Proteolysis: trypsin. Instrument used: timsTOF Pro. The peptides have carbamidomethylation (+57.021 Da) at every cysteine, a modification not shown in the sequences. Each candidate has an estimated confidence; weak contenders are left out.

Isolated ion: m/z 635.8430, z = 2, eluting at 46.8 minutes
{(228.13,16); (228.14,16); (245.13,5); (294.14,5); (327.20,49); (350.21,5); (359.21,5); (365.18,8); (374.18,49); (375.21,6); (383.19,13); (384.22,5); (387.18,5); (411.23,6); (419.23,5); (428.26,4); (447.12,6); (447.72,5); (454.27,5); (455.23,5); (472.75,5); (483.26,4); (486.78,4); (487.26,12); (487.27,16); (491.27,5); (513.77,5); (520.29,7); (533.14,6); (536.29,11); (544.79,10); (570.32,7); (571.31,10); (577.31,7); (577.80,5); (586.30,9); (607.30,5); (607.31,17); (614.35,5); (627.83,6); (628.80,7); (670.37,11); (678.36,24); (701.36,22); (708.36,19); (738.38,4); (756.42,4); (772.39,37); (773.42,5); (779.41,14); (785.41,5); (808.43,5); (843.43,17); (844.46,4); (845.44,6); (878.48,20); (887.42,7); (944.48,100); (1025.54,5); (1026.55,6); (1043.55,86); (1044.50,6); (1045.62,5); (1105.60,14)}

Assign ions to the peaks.
- b2, 228.13
- b3, 327.20
- internal VIH, 350.21
- y3, 374.18
- b4-NH3, 411.23
- y9++, 472.75
- y4, 487.27
- b11-NH3++, 544.79
- b6, 570.32
- y11-H2O++, 577.31
- y11-NH3++, 577.80
- y11++, 586.30
- y6, 701.36
- y7, 772.39
- y8, 843.43
- y9, 944.48
- y10-H2O, 1025.54
- y10, 1043.55
- b11, 1105.60

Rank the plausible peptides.
VQVTAADVIHAF
Est. probability: 99%
Lower-ranked matches: nothing close

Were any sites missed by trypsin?
Zero missed sites.

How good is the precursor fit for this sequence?
A theoretical m/z of 635.8431 puts the error at -0.2 ppm.

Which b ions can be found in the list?
b2, b3, b6 and b11.

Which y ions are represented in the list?
y3, y4, y6, y7, y8, y9, y10 and y11.